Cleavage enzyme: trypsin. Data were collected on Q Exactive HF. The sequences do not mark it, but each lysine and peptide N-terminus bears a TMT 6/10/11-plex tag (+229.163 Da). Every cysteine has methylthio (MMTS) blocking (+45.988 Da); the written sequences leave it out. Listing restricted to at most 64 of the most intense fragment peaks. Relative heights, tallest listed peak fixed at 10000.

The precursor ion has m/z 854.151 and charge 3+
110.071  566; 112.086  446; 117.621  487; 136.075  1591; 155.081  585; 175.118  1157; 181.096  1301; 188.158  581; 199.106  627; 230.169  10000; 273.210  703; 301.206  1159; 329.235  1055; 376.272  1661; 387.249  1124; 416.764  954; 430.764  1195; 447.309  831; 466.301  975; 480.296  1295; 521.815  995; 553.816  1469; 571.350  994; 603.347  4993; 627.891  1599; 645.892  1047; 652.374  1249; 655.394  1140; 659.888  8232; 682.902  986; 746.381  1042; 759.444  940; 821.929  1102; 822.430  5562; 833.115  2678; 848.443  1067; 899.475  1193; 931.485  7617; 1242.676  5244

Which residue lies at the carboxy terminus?
Lysine, symbol K.

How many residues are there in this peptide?
Residues: 17.

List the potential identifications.
KGESVM[+15.9949]VLPTLPEEEAK
P(correct): 99%
Other possibilities: none in contention

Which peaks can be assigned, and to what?
y1: 376.272
y2: 447.309
y6: 931.485
y9: 1242.676
b3++: 387.249
b4++: 430.764
b5++: 480.296
b6++: 553.816
b7++: 603.347
b8++: 659.888
int PT-H2O: 181.096
int PT: 199.106
intact tag: 230.169

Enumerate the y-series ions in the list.
y1, y2, y6 and y9.

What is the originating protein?
Peroxiredoxin-6 (Prdx6, O35244, Rattus norvegicus), residues 183 to 199.

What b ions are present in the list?
b3, b4, b5, b6, b7 and b8.